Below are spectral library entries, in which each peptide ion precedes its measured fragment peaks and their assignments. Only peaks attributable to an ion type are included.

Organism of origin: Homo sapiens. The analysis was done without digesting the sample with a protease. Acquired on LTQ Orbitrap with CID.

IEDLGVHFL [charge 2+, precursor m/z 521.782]
(215.139 132) = a2
(243.133 266) = b2
(358.160 197) = b3
(416.229 355) = y3
(471.243 115) = b4
(572.318 427) = y5
(627.332 213) = b6
(685.403 170) = y6
(800.429 999) = y7
(929.468 147) = y8
Match probability: 0.99